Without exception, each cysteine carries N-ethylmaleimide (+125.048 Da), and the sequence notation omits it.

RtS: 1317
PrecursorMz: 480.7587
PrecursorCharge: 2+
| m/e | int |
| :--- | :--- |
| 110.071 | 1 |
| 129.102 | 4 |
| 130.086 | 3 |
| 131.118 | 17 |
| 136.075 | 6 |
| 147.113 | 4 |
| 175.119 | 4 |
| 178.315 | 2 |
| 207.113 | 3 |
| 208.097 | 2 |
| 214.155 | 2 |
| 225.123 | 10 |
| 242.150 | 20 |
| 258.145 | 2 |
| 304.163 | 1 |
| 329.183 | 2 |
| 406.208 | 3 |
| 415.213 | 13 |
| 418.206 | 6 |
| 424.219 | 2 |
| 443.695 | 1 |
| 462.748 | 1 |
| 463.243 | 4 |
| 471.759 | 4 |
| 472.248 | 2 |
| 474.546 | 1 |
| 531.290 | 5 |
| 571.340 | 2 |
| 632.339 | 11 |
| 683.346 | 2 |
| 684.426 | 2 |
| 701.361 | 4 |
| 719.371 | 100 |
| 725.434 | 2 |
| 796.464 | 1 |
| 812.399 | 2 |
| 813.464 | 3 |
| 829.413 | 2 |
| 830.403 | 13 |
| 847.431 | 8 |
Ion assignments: 175.119 y(1) +R, 304.163 y(2) +E, 418.206 y(3) +N, 531.290 y(4) +L, 632.339 y(5) +T, 719.371 y(6) +S, 847.431 y(7) +Q, 424.219 y(7)++, 242.150 b(2) +LQ, 329.183 b(3) +S, 701.361 y(6)-H2O, 829.413 y(7)-H2O, 830.403 y(7)-NH3, 415.213 y(7)-H2O++, 225.123 b(2)-NH3, 214.155 a(2), 471.759 precursor-H2O++, 472.248 precursor-NH3++
Sequences that fit: {"LQSTLNER": 0.99}
Modified residues: none | Elemental formula: C39H69N13O15 | Theoretical neutral mass: 959.5036 Da | Error: -0.8 ppm | Matched intensity: 75% | Bonds covered: 7 of 7 | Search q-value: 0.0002 | Neutral mass: 959.503 Da | Order taken from the database: none

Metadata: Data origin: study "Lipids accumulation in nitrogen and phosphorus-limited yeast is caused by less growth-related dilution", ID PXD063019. Species in the dataset: Yarrowia lipolytica and Rhodotorula toruloides. Sample conditions: strain: IFO0880; material: cells; method: label-free data-dependent acquisition, Orbitrap Fusion Lumos. Digestion was done with trypsin. Ions fragmented via HCD.